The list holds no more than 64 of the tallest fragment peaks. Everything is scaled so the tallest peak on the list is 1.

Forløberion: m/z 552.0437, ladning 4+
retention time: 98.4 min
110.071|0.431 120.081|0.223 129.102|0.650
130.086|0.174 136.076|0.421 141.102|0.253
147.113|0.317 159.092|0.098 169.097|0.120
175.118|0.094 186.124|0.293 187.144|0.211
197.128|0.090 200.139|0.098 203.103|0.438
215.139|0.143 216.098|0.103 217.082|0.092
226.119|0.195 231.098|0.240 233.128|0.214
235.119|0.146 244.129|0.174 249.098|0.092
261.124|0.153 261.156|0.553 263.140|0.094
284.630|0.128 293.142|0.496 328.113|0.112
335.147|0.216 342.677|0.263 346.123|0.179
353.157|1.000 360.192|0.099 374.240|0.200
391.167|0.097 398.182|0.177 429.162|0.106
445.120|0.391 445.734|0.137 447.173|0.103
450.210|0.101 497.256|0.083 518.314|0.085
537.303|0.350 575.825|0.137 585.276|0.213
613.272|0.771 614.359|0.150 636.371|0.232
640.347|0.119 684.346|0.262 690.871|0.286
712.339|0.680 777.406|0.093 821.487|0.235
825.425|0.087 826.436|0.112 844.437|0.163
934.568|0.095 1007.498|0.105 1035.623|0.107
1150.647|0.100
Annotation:
- 147.113: y_1 +K
- 261.156: y_2 +N
- 374.240: y_3 +L
- 537.303: y_4 +Y
- 636.371: y_5 +V
- 821.487: y_6 +K[+57.0215]
- 934.568: y_7 +L
- 1035.623: y_8 +T
- 518.314: y_8^2+
- 1150.647: y_9 +D
- 575.825: y_9^2+
- 640.347: y_10^2+ +E
- 690.871: y_11^2+ +T
- 216.098: b_2 +SQ
- 353.157: b_3 +H
- 450.210: b_4 +P
- 613.272: b_5 +Y
- 712.339: b_6 +V
- 825.425: b_7 +L
- 129.102: y_1-H2O
- 130.086: y_1-NH3
- 244.129: y_2-NH3
- 335.147: b_3-H2O
- 585.276: a_5
- 684.346: a_6
- 187.144: int(LT-CO)
- 197.128: int(LT-H2O)
- 203.103: int(TE-CO)
- 215.139: int(LT)
- 217.082: int(DT)
- 231.098: int(TE)
- 233.128: int(PY-CO)
- 235.119: int(HP)
- 261.124: int(PY)
- 263.140: int(YV)
- 328.113: int(TED-H2O)
- 346.123: int(TED)
- 360.192: int(PYV)
- 398.182: int(HPY)
- 447.173: int(TEDT)
- 110.071: immonium H
- 136.076: immonium Y
Best hit: SQHPYVLTEDTLK[+57.0215]VYLNK (90%)
Mods: carbamidomethylation on K13; Formula: C100H157N25O31; Calculated monoisotopic mass: 2204.1477 Da; Mass error: -0.9 ppm; Bond coverage: 16 of 17; Source protein: Collagen alpha-3(VI) chain (COL6A3, P12111); Taxon: Homo sapiens; Measured neutral mass: 2204.146 Da

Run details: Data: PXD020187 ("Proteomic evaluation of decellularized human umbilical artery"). This one is from Homo sapiens. The proteins underwent trypsin digestion. Note that the data were acquired on LTQ with HCD fragmentation.